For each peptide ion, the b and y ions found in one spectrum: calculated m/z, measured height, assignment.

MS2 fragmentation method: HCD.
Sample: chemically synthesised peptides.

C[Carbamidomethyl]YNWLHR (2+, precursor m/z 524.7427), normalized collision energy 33
175.119=639 (y1)
312.178=340 (y2)
324.101=190 (b2)
425.262=370 (y3)
438.144=210 (b3)
611.341=430 (y4)
725.384=999 (y5)
888.448=160 (y6)

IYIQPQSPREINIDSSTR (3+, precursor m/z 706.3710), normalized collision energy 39
175.119=210 (y1)
276.167=40 (y2)
277.155=519 (b2)
363.199=20 (y3)
390.239=30 (b3)
450.231=679 (y4)
565.258=80 (y5)
644.336=120 (y11++)
678.342=50 (y6)
687.852=100 (y12++)
751.882=90 (y13++)
792.385=120 (y7)
800.408=999 (y14++)
864.437=180 (y15++)
905.469=80 (y8)
920.979=330 (y16++)
921.473=260 (b16++)
1002.511=120 (y17++)
1034.511=50 (y9)

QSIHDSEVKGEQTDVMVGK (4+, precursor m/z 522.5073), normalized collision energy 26
147.113=217 (y1)
204.134=565 (y2)
267.159=43 (y5++)
303.203=434 (y3)
375.197=43 (y7++)
434.243=999 (y4)
448.709=130 (b8++)
533.312=652 (y5)
581.268=87 (b5)
586.949=174 (y16+++)
596.306=130 (y11++)
605.789=261 (b11++)
624.644=87 (y17+++)
645.840=217 (y12++)
648.339=608 (y6)
653.654=348 (y18+++)
749.386=217 (y7)
753.877=174 (y14++)
777.855=130 (b14++)
811.391=217 (y15++)
827.389=87 (b15++)
896.411=695 (b8)
1063.509=87 (y10)

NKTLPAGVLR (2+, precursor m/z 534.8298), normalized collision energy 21
175.119=30 (y1)
243.145=619 (b2)
288.203=20 (y2)
344.193=270 (b3)
444.293=30 (y4)
457.277=490 (b4)
477.808=150 (y9++)
554.330=10 (b5)
612.383=999 (y6)
725.467=400 (y7)
781.457=20 (b8)
826.515=969 (y8)
894.541=10 (b9)

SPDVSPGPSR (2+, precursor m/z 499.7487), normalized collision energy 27
175.119=10 (y1)
185.092=150 (b2)
257.143=30 (y5++)
300.119=450 (b3)
300.659=40 (y6++)
359.204=20 (y3)
399.187=350 (b4)
416.225=60 (y4)
456.233=460 (y9++)
486.219=270 (b5)
513.278=959 (y5)
583.272=20 (b6)
600.310=999 (y6)
699.378=200 (y7)
814.405=290 (y8)

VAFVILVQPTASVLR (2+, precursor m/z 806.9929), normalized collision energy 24
171.113=30 (b2)
175.119=20 (y1)
288.203=20 (y2)
318.181=340 (b3)
387.271=20 (y3)
417.250=400 (b4)
474.303=40 (y4)
530.334=460 (b5)
542.330=10 (y10++)
545.341=40 (y5)
598.872=50 (y11++)
643.418=619 (b6)
646.388=10 (y6)
648.406=20 (y12++)
721.940=30 (y13++)
742.486=340 (b7)
743.441=999 (y7)
757.459=30 (y14++)
870.545=150 (b8)
871.500=889 (y8)
970.568=709 (y9)
1083.652=559 (y10)
1196.736=320 (y11)
1295.805=40 (y12)

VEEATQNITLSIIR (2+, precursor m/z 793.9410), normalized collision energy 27
175.119=150 (y1)
229.118=619 (b2)
288.203=430 (y2)
358.161=350 (b3)
401.287=190 (y3)
429.198=220 (b4)
488.319=350 (y4)
530.246=80 (b5)
579.846=60 (y10++)
601.403=290 (y5)
658.304=80 (b6)
679.886=70 (y12++)
702.451=999 (y6)
744.407=40 (y13++)
772.347=100 (b7)
815.535=400 (y7)
885.431=150 (b8)
929.578=779 (y8)
986.479=40 (b9)
1057.636=569 (y9)
1158.684=719 (y10)
1229.721=410 (y11)
1358.764=320 (y12)

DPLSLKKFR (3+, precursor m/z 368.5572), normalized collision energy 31
175.119=130 (y1)
213.087=100 (b2)
225.645=70 (y3++)
289.692=170 (y4++)
322.187=410 (y2)
326.171=30 (b3)
346.234=190 (y5++)
389.750=989 (y6++)
413.203=10 (b4)
446.292=999 (y7++)
450.282=569 (y3)
494.819=260 (y8++)
578.377=380 (y4)
691.461=150 (y5)
778.493=220 (y6)
891.577=40 (y7)

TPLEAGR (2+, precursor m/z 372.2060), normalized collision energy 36
175.119=230 (y1)
199.108=100 (b2)
232.140=60 (y2)
303.178=529 (y3)
312.192=20 (b3)
321.682=80 (y6++)
432.220=869 (y4)
545.304=999 (y5)
642.357=130 (y6)

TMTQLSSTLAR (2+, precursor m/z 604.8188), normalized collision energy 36
175.119=519 (y1)
233.095=390 (b2)
246.156=60 (y2)
334.143=90 (b3)
359.240=50 (y3)
460.288=70 (y4)
462.202=40 (b4)
547.320=240 (y5)
634.352=999 (y6)
747.436=909 (y7)
875.495=340 (y8)
976.542=669 (y9)

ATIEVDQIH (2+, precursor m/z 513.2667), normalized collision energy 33
156.077=999 (y1)
173.092=300 (b2)
269.161=300 (y2)
286.176=30 (b3)
397.219=130 (y3)
415.219=80 (b4)
427.224=30 (y7++)
512.246=400 (y4)
611.315=749 (y5)
740.357=799 (y6)
853.441=280 (y7)

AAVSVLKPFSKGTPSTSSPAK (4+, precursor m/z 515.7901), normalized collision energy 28
143.081=260 (b2)
147.113=60 (y1)
242.150=80 (b3)
315.203=80 (y3)
329.182=30 (b4)
387.703=140 (y8++)
402.235=40 (y4)
438.227=20 (y9++)
464.577=40 (y14+++)
489.267=70 (y5)
507.275=50 (y15+++)
544.970=30 (y16+++)
574.301=50 (y12++)
577.993=150 (y17+++)
590.314=70 (y6)
607.004=999 (y18+++)
640.026=769 (y19+++)
643.877=10 (b13++)
647.836=20 (y13++)
663.705=210 (y20+++)
677.346=40 (y7)
696.362=519 (y14++)
760.409=130 (y15++)
774.399=250 (y8)
816.951=120 (y16++)
866.486=50 (y17++)
875.447=20 (y9)
910.002=80 (y18++)
932.468=100 (y10)
1147.595=20 (y12)

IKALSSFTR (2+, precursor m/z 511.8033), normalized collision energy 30
175.119=40 (y1)
242.186=170 (b2)
313.223=90 (b3)
423.235=20 (y3)
455.261=490 (y8++)
510.267=90 (y4)
513.340=10 (b5)
597.299=260 (y5)
710.383=230 (y6)
781.420=999 (y7)
909.515=50 (y8)

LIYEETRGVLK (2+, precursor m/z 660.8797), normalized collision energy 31
147.113=539 (y1)
227.175=519 (b2)
260.197=280 (y2)
390.239=70 (b3)
416.287=70 (y4)
481.751=50 (b8++)
519.281=50 (b4)
547.796=899 (y9++)
604.338=370 (y10++)
673.436=170 (y6)
802.478=190 (y7)
931.521=360 (y8)
962.494=70 (b8)
1061.563=230 (b9)
1094.584=999 (y9)
1174.647=120 (b10)
1207.668=70 (y10)